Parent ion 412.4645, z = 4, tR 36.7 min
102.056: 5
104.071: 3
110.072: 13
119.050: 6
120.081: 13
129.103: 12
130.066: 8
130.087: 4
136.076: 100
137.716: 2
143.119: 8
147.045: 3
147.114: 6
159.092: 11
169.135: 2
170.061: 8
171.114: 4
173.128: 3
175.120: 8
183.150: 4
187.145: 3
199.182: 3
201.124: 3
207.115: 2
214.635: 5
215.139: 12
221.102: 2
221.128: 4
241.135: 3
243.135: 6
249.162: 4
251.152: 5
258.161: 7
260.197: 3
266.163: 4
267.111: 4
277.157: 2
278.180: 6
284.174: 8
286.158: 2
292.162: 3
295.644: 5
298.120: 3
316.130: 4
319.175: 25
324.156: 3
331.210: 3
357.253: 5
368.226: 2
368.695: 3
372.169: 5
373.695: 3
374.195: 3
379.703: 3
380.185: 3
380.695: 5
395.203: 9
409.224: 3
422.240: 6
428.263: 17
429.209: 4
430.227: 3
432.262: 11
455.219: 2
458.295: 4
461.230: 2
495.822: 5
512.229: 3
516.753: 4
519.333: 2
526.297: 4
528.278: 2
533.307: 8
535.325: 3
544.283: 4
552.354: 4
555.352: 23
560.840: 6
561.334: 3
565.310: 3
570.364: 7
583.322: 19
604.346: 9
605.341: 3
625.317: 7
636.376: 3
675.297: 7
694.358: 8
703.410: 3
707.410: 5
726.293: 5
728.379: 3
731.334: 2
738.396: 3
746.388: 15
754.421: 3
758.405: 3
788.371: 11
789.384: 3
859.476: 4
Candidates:
  YAHM(ox)VGLLYGIEHK, secure
Theoretical neutral mass: 1645.8286 Da
Share of listed intensity explained: 35%
Backbone bonds with an ion: 8 of 13
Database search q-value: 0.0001
Protein match: Small ribosomal subunit protein mS27 (MRP13, P12686)
Species: Saccharomyces cerevisiae
Neutral mass: 1645.829 Da
Order taken from the database: Y1-H3, M4-G6, I11-E12
Annotation:
147.114  y1
284.174  y2
526.297  y4
583.322  y5
292.162  y5(2+)
746.388  y6
373.695  y6(2+)
859.476  y7
372.169  b3
675.297  b6
129.103  y1-H2O
130.087  y1-NH3
266.163  y2-H2O
395.203  y3-H2O
565.310  y5-H2O
728.379  y6-H2O
207.115  a2
102.056  immonium E
110.072  immonium H
136.076  immonium Y

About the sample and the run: Organism of origin: Saccharomyces cerevisiae. Conditions of this sample: material: mitochondria; method: Orbitrap Exploris 480, DDA positive mode. Enzyme used for proteolysis: trypsin.